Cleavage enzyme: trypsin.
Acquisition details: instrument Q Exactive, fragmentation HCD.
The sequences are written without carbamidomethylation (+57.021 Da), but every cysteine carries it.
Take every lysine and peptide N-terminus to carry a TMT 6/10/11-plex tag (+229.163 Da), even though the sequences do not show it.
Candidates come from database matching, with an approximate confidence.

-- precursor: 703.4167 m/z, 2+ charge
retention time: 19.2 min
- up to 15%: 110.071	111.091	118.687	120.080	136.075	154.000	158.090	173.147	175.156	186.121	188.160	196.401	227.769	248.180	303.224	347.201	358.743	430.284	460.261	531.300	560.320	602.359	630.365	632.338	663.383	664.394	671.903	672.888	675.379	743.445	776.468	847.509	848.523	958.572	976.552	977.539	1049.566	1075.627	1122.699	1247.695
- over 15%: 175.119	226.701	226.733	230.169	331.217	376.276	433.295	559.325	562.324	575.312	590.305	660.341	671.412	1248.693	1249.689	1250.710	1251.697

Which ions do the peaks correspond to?
376.276: y1; 433.295: y2; 663.383: y4; 776.468: y5; 847.509: y6; 976.552: y7; 1075.627: y8; 331.217: b1; 430.284: b2; 559.325: b3; 630.365: b4; 743.445: b5; 303.224: a1; 230.169: intact tag; 560.320: b3 isotope; 664.394: y4 isotope; 848.523: y6 isotope; 977.539: y7 isotope

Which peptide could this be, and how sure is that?
TVEALTEGK
Probability: 99%